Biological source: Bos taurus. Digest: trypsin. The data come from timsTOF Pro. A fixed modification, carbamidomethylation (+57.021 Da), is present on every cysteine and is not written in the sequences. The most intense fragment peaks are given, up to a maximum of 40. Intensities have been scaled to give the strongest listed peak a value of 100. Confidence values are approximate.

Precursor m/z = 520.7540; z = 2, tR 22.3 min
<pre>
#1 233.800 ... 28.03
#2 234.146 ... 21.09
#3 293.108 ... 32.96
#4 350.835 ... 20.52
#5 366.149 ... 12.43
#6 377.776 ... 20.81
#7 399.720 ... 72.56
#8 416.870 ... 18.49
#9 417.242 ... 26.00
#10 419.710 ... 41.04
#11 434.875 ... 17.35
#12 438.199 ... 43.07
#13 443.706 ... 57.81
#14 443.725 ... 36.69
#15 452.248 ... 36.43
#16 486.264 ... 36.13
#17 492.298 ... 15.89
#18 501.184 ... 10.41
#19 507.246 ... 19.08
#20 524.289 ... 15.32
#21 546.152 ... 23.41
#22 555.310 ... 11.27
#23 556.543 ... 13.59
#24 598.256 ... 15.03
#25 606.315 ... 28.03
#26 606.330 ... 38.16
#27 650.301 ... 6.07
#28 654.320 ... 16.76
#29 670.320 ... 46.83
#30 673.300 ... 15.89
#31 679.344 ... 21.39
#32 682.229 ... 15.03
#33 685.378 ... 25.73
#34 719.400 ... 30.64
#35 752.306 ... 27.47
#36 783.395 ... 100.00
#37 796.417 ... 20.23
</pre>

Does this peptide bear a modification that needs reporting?
Yes, the peptide bears oxidation on M4.

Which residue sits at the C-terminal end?
Residue: lysine (K).

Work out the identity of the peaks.
y2 +SK = 234.146 | y4 +FA = 452.248 | y6 +M(ox)A = 670.320 | y7 +I = 783.395

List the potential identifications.
#1 EQIM(ox)AFASK | 0.98

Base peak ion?
m/z 783.395: y7, the last 7 residues (IMAFASK), charge 1+.

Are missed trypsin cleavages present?
Missed sites: 0.